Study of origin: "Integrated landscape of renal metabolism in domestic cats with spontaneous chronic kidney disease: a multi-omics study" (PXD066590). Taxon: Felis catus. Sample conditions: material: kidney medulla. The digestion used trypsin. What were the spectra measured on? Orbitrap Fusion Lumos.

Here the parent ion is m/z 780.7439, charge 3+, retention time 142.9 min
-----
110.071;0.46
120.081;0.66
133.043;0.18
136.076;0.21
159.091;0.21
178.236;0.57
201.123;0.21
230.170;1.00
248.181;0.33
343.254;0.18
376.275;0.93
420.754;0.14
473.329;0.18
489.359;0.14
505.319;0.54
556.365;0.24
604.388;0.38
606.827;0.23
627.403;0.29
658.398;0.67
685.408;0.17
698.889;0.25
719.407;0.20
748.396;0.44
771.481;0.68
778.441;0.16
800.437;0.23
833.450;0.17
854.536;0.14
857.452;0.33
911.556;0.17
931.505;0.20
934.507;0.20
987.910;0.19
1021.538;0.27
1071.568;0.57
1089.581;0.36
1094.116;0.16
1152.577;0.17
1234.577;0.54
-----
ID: (+229.16)-LLSDLC(+57.02)GTVMSTNDVEK(+229.16) [secure]
Precursor error: -0.8 ppm
Share of listed intensity explained: 52%
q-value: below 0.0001
Annotation:
| m/z | ion |
|---|---|
| 230.170 | tag ion |
| 376.275 | y1 |
| 771.481 | b5 |
| 658.398 | b4 |
| 1071.568 | b8-18 |
| 505.319 | y2 |
| 604.388 | y3 |
| 1089.581 | b8 |
| 1021.538 | y7 |
| 201.123 | internal LS |
| 719.407 | y4 |
| 934.507 | y6 |
| 931.505 | b6 |
| 343.254 | b1 |
| 133.043 | immonium C(cam) |
| 1152.577 | y8 |
| 833.450 | y5 |